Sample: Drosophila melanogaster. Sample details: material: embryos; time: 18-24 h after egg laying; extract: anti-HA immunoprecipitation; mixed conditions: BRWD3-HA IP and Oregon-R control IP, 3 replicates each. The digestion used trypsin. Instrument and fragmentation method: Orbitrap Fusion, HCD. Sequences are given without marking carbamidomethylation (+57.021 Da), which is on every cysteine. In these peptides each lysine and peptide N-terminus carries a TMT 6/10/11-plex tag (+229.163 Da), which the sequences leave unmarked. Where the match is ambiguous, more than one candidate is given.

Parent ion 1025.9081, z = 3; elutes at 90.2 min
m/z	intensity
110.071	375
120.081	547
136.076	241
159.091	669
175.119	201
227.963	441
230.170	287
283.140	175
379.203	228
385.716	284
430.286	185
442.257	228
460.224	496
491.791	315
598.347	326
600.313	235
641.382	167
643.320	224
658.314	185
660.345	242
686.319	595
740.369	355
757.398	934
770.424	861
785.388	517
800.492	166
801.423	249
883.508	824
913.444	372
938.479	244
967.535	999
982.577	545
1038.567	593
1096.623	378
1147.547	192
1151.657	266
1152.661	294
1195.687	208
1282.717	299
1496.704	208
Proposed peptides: {"LSPNELVNVSISTNNLLAPLPPPYQR": "99%"}
Modifications: only the fixed ones; Molecular formula: C136[13C]4H228N35[15N]O41; Monoisotopic mass: 3074.6967 Da; Error: +1.9 ppm; Backbone bonds with an ion: 14 of 25; Protein match: Lethal (3) 72Dn, isoform B (l(3)72Dn, M9PFG1); Protein positions: 668-693; Order not fixed by the main ion series: L1-S2, P3-N4, I11-L16, P19-L20, P22-Q25
Ion assignments:
110.071	375	n/a
120.081	547	n/a
136.076	241	imm(Y)
159.091	669	n/a
175.119	201	y1
227.963	441	n/a
230.170	287	tag ion
283.140	175	n/a
379.203	228	y6^2
385.716	284	n/a
430.286	185	b2
442.257	228	n/a
460.224	496	n/a
491.791	315	n/a
598.347	326	n/a
600.313	235	n/a
641.382	167	b4
643.320	224	y5-17
658.314	185	n/a
660.345	242	y5
686.319	595	n/a
740.369	355	y6-17
757.398	934	y6
770.424	861	b5
785.388	517	n/a
800.492	166	n/a
801.423	249	n/a
883.508	824	b6
913.444	372	n/a
938.479	244	n/a
967.535	999	y8
982.577	545	b7
1038.567	593	y9
1096.623	378	b8
1147.547	192	n/a
1151.657	266	y10
1152.661	294	y10 iso1
1195.687	208	b9
1282.717	299	b10
1496.704	208	n/a